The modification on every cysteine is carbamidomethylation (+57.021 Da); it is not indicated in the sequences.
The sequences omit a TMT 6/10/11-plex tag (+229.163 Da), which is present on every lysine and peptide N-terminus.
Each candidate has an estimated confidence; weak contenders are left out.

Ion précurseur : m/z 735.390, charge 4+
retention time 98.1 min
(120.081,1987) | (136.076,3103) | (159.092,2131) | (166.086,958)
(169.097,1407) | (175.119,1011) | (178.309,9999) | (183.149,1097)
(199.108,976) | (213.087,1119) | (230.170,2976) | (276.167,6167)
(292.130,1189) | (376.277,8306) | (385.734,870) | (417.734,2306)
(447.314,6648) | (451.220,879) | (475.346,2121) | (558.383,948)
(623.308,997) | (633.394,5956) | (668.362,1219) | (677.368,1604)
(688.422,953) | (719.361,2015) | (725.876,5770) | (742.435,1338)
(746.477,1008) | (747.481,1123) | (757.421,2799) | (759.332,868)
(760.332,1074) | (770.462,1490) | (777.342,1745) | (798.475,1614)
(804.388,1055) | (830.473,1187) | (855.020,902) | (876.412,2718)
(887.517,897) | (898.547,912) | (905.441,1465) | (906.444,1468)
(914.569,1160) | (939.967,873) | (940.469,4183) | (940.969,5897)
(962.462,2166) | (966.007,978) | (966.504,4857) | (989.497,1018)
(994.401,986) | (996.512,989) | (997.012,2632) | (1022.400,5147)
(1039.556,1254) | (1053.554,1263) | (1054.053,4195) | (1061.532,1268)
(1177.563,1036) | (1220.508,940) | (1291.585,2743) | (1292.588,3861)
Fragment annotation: 376.277 y1 +K, 475.346 y2 +V, 417.734 y5^2+ +PDM(ox), 777.342 b5, 876.412 b6 +V, 939.967 b14^2+, 996.512 b15^2+ +I, 558.383 y3-CH4SO, 770.462 y5-CH4SO, 385.734 y5-CH4SO^2+, 759.332 b5-H2O, 136.076 Imm-Y, 230.170 tag ion
First choice: NCGESVYQLIVDRDILPDM(ox)VK
Match confidence: very likely, 90%
Molecular formula: C122[13C]8H214N30[15N]2O40S2; Cleavages seen: 7 of 20; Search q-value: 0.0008; Order not fixed by the main ion series: N1-S5, Y7-D14, P17-M19

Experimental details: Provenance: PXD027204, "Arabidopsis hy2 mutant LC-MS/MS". The sample was sourced from Arabidopsis thaliana. The enzyme used for digestion was trypsin. Acquisition: HCD on Orbitrap Fusion Lumos.